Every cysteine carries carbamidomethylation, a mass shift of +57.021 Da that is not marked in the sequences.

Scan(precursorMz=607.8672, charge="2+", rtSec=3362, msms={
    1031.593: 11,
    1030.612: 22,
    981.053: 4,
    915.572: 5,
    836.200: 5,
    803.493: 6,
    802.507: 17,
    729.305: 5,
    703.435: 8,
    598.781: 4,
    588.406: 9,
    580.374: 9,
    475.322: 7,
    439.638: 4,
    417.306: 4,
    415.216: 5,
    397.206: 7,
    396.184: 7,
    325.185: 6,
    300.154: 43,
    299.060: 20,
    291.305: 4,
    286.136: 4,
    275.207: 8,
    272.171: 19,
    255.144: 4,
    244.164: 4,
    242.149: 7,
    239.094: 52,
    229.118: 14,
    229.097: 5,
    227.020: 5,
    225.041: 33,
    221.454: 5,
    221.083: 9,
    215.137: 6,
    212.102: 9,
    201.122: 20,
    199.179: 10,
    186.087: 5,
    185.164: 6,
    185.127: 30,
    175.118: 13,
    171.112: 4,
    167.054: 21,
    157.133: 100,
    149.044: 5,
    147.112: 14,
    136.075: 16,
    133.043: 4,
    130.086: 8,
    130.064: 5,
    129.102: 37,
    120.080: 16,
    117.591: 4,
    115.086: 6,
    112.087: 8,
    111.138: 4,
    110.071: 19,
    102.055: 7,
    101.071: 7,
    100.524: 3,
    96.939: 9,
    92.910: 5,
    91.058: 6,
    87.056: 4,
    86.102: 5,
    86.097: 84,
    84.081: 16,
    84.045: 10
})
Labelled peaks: {"84.081": "K-NH3 immonium", "86.097": "L/I immonium", "129.102": "y1-H2O", "130.086": "y1-NH3", "147.112": "y1", "157.133": "a2", "185.127": "b2", "275.207": "y2", "300.154": "b3", "415.216": "internal VDLS", "475.322": "y4", "588.406": "y5", "703.435": "y6", "802.507": "y7", "915.572": "y8", "1030.612": "y9"}
Best match: AIDIVDLSLKK
P(correct): 99%
PTMs: none | Chemical formula: C55H99N13O17 | Theoretical neutral mass: 1213.7282 Da | Precursor mass error: -6.9 ppm | Matched intensity: 46% | Bonds covered: 8 of 10 | Species: Nitrospira moscoviensis | Neutral mass: 1213.720 Da

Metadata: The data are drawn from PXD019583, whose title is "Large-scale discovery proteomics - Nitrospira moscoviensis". The sample under study is from Nitrospira moscoviensis. The sample: run type: fraction series; strain: M-1; genome: NZ_CP011801.1; material: cells; medium: NOB mineral salts medium with nitrite; setting: membrane bioreactor, steady state; extract: soluble protein fraction, high pH reversed-phase fractionated; fraction: high pH fraction 5. Protein cleavage by trypsin. The spectra were recorded on Q Exactive.